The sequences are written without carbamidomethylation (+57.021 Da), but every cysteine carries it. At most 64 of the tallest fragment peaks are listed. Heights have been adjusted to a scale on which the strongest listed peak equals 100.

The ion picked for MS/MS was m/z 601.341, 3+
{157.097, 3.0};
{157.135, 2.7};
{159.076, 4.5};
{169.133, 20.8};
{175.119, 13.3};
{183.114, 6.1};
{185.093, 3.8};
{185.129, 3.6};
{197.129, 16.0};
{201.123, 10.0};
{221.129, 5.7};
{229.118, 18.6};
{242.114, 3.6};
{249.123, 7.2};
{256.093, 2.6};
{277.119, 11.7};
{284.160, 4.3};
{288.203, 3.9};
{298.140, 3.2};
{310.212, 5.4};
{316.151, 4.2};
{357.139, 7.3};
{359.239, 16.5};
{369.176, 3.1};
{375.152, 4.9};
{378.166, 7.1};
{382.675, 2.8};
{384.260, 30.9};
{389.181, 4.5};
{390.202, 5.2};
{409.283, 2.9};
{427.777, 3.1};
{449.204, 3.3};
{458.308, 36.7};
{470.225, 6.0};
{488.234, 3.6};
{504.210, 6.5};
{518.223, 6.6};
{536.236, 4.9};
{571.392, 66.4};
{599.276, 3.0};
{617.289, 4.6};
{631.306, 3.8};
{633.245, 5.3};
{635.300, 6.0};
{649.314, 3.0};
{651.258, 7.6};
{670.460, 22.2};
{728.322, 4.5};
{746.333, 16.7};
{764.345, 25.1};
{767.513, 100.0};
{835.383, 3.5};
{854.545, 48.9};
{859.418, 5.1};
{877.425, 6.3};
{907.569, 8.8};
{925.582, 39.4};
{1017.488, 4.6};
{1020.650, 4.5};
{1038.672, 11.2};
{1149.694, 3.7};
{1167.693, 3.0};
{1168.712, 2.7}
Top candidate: IDSATFEIASPVLVALR
Reliability: 99%
Modifications: none | Molecular formula: C82H136N20O25 | Monoisotopic mass: 1800.9985 Da | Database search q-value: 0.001 | Protein's organism: Craspedostauros australis | Neutral mass: 1801.001 Da | Stretches of unproven order: I1-D2, A4-T5
Identified fragments: internal-SP-CO at 157.097 | internal-IA-CO at 157.135 | internal-SA at 159.076 | internal-PV-CO at 169.133 | y1 at 175.119 | internal-SP at 185.093 | internal-IA at 185.129 | internal-PV at 197.129 | a2 at 201.123 | internal-TF-CO at 221.129 | b2 at 229.118 | internal-TF at 249.123 | internal-FE at 277.119 | internal-SPV at 284.160 | y2 at 288.203 | b3-H2O at 298.140 | internal-PVL at 310.212 | b3 at 316.151 | y3 at 359.239 | b4-H2O at 369.176 | internal-DSAT at 375.152 | internal-TFE at 378.166 | y7++ at 384.260 | internal-FEI at 390.202 | internal-PVLV at 409.283 | y8++ at 427.777 | internal-ATFE at 449.204 | y4 at 458.308 | b5-H2O at 470.225 | b5 at 488.234 | y5 at 571.392 | b6-H2O at 617.289 | b6 at 635.300 | y6 at 670.460 | b7-H2O at 746.333 | b7 at 764.345 | y7 at 767.513 | y8 at 854.545 | b8-H2O at 859.418 | b8 at 877.425 | y9-H2O at 907.569 | y9 at 925.582 | b10-H2O at 1017.488 | y10-H2O at 1020.650 | y10 at 1038.672 | y11-H2O at 1149.694

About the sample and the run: This sample is of Craspedostauros australis origin. Conditions of this sample: material: frustule (cell wall) extract. The protease used was trypsin. MS used: Q Exactive HF.